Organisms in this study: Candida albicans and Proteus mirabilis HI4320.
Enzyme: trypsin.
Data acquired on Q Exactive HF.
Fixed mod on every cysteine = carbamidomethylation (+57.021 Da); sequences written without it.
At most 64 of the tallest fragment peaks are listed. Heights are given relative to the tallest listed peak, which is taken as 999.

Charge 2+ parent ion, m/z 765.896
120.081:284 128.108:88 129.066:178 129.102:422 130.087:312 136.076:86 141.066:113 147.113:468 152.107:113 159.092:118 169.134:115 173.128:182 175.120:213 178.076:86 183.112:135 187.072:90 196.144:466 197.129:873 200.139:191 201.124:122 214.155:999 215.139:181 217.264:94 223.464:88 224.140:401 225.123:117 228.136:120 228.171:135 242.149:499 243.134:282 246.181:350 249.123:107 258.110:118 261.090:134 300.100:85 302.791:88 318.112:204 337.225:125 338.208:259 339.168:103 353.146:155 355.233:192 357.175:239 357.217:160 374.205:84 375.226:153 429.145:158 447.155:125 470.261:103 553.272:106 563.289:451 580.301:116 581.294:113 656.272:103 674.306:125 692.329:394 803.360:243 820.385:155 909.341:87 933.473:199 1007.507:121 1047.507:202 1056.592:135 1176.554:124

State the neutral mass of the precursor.
The expression (m/z − 1.00728) × 2 evaluates to 1529.777 Da.

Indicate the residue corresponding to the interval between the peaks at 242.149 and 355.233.
The gap amounts to 113.084; the matching residue is leucine or isoleucine (L/I) at residue mass 113.084.

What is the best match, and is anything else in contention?
QLLENLQEGMEVK
Probability: 0.99
Runners-up: none

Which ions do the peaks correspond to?
  147.113 y1 +K
  246.181 y2 +V
  375.226 y3 +E
  563.289 y5 +GM
  692.329 y6 +E
  820.385 y7 +Q
  933.473 y8 +L
  1047.507 y9 +N
  1176.554 y10 +E
  242.149 b2 +QL
  355.233 b3 +L
  129.102 y1-H2O
  130.087 y1-NH3
  228.171 y2-H2O
  357.217 y3-H2O
  803.360 y7-NH3
  224.140 b2-H2O
  225.123 b2-NH3
  337.225 b3-H2O
  338.208 b3-NH3
  581.294 b5-NH3
  1007.507 b9-H2O
  214.155 a2
  187.072 int. EG
  200.139 int. NL-CO
  215.139 int. LE-CO
  228.136 int. NL
  243.134 int. LE
  258.110 int. QE
  261.090 int. ME
  300.100 int. EGM-H2O
  318.112 int. EGM
  339.168 int. LEN-H2O
  357.175 int. LEN
  447.155 int. EGME
  470.261 int. LLEN